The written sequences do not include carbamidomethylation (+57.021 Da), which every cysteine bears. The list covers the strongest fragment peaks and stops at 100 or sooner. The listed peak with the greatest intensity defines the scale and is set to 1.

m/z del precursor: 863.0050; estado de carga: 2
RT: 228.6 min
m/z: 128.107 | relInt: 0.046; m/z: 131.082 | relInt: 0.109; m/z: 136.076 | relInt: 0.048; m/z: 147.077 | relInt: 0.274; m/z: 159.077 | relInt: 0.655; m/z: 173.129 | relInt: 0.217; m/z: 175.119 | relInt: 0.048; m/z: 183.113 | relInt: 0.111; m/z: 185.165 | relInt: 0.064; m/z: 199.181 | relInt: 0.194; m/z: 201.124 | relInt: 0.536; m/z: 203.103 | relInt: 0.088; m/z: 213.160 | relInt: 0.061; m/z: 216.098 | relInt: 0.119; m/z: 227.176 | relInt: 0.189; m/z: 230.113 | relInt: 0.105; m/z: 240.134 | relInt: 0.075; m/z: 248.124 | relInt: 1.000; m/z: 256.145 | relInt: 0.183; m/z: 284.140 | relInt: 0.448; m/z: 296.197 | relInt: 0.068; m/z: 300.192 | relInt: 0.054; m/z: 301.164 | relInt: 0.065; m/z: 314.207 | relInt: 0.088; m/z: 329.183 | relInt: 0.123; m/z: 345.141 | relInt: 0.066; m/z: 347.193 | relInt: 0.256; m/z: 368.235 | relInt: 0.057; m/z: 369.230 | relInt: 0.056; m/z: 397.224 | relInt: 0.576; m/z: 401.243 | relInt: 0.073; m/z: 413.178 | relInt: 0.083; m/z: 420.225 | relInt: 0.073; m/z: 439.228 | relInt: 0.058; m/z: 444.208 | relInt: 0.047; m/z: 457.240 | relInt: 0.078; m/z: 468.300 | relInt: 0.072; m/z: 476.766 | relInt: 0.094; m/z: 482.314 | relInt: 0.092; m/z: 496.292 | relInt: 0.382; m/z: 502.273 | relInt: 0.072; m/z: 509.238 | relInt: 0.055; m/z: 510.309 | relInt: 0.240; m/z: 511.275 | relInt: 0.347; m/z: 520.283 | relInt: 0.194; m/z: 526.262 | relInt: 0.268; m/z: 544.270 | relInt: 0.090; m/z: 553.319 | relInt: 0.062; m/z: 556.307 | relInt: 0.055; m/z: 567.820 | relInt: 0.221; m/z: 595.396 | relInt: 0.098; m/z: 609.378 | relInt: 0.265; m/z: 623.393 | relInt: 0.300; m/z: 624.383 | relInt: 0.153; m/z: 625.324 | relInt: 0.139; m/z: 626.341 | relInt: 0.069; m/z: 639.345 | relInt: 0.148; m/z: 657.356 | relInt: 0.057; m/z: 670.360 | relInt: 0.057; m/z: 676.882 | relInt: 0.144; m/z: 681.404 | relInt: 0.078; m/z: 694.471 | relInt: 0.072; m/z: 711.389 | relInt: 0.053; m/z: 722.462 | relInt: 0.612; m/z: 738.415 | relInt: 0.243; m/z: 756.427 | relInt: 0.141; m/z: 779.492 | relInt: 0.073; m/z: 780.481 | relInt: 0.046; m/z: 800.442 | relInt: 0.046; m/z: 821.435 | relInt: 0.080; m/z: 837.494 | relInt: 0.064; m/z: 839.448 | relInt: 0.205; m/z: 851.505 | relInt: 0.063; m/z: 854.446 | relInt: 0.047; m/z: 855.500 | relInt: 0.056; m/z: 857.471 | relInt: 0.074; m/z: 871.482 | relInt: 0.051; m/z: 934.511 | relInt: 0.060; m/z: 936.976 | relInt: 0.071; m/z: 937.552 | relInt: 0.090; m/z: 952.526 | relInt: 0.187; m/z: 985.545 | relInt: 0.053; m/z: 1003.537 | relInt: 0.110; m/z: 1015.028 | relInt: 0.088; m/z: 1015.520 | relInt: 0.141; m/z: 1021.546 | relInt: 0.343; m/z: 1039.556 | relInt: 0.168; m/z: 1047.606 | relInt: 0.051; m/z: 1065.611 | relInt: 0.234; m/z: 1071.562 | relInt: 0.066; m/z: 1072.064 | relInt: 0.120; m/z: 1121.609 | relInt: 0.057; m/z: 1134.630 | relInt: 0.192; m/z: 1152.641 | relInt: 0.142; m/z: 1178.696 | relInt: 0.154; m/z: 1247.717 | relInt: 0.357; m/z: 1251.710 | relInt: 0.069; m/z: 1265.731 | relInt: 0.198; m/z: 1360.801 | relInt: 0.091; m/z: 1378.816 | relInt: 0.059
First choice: LLPWLVGGTGALSIVTGA
Chance of being right: 0.99
Modified residues: none; Formula: C81H133N19O22; Calculated monoisotopic mass: 1723.9873 Da; Mass error: +4.7 ppm; Intensity explained: 42%; Bonds covered: 11 of 17; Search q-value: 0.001; Neutral mass: 1723.995 Da; Cleavage: one end was not made by the enzyme; Order not fixed by the main ion series: P3-W4, G7-T9, G10-A11, G17-A18
Explained peaks:
y2: 147.077
a2: 199.181
int(GGT): 216.098
b2: 227.176
y3-H2O: 230.113
y3: 248.124
int(LSI-H2O): 296.197
int(SIV): 300.192
int(LSI): 314.207
y4-H2O: 329.183
y4: 347.193
int(LPW): 397.224
int(SIVT): 401.243
a4: 482.314
int(PWLV): 496.292
b4: 510.309
int(PWLVG): 553.319
a5: 595.396
b5: 623.393
a6: 694.471
b6: 722.462
y10-H2O: 871.482
b9: 937.552
y12: 1003.537
b11-H2O: 1047.606
b11: 1065.611
b12: 1178.696
b13-H2O: 1247.717
b13: 1265.731
b14-H2O: 1360.801
b14: 1378.816

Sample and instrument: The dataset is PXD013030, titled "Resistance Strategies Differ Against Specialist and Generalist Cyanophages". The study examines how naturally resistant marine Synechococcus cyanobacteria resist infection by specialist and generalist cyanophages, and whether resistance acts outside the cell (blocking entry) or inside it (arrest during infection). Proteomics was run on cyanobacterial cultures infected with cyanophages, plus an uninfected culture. Experimental condition: organism: Synechococcus; treatment: cyanophage infection. Digestion protease: trypsin. Instrument = Q Exactive; fragmentation = HCD.